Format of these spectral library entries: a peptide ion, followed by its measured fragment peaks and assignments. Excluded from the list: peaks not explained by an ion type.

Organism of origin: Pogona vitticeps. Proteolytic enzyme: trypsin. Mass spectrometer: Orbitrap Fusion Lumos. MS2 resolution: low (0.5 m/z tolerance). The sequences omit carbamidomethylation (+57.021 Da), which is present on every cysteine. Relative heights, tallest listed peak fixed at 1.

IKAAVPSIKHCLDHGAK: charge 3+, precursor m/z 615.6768
242.4, 0.129 (b5^2+)
275.4, 0.038 (y3)
469.6, 0.096 (y8^2+)
533.3, 0.027 (y9^2+)
578.4, 0.437 (y16^3+)
590.0, 0.040 (y10^2+)
640.5, 0.034 (y6)
673.1, 0.165 (y12-18^2+)
682.1, 1.000 (y12^2+)
731.4, 0.108 (y13^2+)
767.0, 0.158 (y14^2+)
780.6, 0.025 (b8)
793.7, 0.218 (y15-18^2+)
802.5, 0.798 (y15^2+)
866.7, 0.146 (y16^2+)
937.5, 0.227 (y8)
1065.6, 0.104 (y9)
1178.6, 0.024 (y10)
1265.7, 0.041 (y11)
1344.7, 0.030 (y12-18)
1362.7, 0.274 (y12)
Probability: 99%

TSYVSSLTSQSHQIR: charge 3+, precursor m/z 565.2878
189.3, 0.117 (b2)
288.4, 0.067 (y2)
334.3, 0.192 (b3-18)
352.3, 0.108 (b3)
416.5, 0.084 (y3)
428.5, 0.102 (y7^2+)
478.8, 0.163 (y8^2+)
535.7, 0.221 (y9^2+)
553.5, 0.167 (y4)
559.5, 0.178 (precursor-18^3+)
579.0, 0.217 (y10^2+)
613.6, 0.194 (y11-18^2+)
622.4, 1.000 (y11^2+)
640.5, 0.270 (y5)
671.9, 0.295 (y12^2+)
744.7, 0.099 (y13-18^2+)
753.4, 0.191 (y13^2+)
768.5, 0.183 (y6)
855.5, 0.381 (y7)
956.5, 0.516 (y8)
1069.6, 0.137 (y9)
1156.6, 0.098 (y10)
1243.7, 0.254 (y11)
Probability: 99%

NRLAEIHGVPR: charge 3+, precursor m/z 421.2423
175.3, 0.054 (y1)
255.3, 0.108 (y2-17)
271.3, 0.034 (b2)
272.3, 0.099 (y2)
283.4, 0.667 (y5^2+)
339.7, 0.164 (y6^2+)
356.3, 0.032 (a3)
371.4, 0.100 (y3)
415.7, 0.195 (precursor-18^3+)
418.0, 0.157 (b7^2+)
428.4, 0.974 (y4)
446.4, 0.158 (b8^2+)
455.5, 0.144 (b4)
496.2, 0.084 (b9^2+ or y9^2+)
565.4, 0.355 (y5)
584.4, 1.000 (b5)
678.4, 0.030 (y6)
697.4, 0.626 (b6)
Probability: 99%